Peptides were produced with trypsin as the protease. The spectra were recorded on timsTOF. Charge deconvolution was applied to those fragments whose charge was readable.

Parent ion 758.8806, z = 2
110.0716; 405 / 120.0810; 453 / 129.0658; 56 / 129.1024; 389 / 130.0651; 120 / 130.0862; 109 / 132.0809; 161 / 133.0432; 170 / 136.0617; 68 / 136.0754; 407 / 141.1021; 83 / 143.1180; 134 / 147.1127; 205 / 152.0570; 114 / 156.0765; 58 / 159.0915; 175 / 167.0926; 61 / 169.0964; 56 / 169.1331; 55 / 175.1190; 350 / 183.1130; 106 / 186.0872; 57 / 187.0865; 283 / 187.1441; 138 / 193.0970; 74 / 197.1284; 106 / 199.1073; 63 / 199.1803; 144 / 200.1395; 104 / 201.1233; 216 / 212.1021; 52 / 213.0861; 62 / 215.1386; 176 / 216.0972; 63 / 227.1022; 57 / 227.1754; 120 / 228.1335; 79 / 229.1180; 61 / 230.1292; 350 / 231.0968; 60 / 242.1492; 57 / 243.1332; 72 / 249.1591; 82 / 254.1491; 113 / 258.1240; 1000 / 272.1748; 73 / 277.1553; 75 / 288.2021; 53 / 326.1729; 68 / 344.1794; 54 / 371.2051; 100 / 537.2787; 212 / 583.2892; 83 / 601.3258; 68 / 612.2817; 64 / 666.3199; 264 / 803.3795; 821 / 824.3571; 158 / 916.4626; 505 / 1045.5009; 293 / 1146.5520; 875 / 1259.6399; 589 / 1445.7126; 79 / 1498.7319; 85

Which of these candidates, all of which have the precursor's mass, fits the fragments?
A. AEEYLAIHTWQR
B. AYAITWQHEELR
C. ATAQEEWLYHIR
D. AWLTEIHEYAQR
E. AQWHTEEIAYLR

It's D: AWLTEIHEYAQR.

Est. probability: 99%
Annotated peaks:
imm(H) 110.0716
imm(Y) 136.0754
imm(W) 159.0915
y_1 175.1190
internal-LT-CO 187.1441
internal-LT-H2O 197.1284
internal-TE-H2O 213.0861
internal-LT 215.1386
a_2 230.1292
internal-TE 231.0968
internal-EI 243.1332
b_2 258.1240
internal-LTE-H2O 326.1729
internal-LTE 344.1794
b_3 371.2051
y_4 537.2787
b_5-H2O 583.2892
y_5 666.3199
y_6 803.3795
y_7 916.4626
y_8 1045.5009
y_9 1146.5520
y_10 1259.6399
y_11 1445.7126